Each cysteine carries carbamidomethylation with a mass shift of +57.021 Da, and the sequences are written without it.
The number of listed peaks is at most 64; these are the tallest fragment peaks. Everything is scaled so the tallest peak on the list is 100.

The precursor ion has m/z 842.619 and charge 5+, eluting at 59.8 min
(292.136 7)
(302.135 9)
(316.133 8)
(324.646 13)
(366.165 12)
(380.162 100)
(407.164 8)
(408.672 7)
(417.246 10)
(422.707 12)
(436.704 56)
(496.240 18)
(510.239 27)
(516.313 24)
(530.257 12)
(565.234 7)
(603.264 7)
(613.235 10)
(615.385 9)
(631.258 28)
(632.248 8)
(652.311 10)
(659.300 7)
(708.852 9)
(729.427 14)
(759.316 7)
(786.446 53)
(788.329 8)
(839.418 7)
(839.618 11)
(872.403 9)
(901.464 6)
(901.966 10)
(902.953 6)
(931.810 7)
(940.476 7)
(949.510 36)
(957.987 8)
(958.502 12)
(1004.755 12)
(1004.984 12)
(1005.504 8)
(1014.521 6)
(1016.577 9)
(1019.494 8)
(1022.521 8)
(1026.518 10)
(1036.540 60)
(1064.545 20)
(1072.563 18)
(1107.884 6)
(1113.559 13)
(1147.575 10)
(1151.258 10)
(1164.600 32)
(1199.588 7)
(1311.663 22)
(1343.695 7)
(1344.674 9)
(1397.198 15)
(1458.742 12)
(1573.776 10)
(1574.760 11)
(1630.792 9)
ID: HPDSHQLFIGNLPHEVDKSELK[+114.0317]DFFQSYGNVVELR, probability 20%; else HPDSHQLFIGNLPHEVDK[+114.0317]SELKDFFQSYGNVVELR, probability 10%
The peaks do not settle the modification site.
Observed mass: 4208.059 Da
What each peak is under the best match: 417.246: y3, 516.313: y4, 615.385: y5, 729.427: y6, 786.446: y7, 949.510: y8, 1036.540: y9, 1164.600: y10, 1311.663: y11, 1458.742: y12, 1573.776: y13, 1026.518: y25+++, 1630.792: b27++, 1147.575: y10-NH3, 902.953: b16-NH3++, 510.239: FFQS internal, 565.234: PDSHQ internal

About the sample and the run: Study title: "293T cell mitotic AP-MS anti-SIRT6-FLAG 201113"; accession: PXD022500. organism=Homo sapiens. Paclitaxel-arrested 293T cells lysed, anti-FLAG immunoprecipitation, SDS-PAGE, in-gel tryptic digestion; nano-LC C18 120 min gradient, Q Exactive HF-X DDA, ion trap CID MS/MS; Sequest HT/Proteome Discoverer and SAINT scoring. The sample: strain: HEK293T; material: cells; treatment: paclitaxel (mitotic arrest); time: mitosis; medium: DMEM with 10% fetal bovine serum; extract: anti-FLAG immunoprecipitation, in-gel digest. The peptides come from proteins digested with trypsin. Fragmentation used: HCD.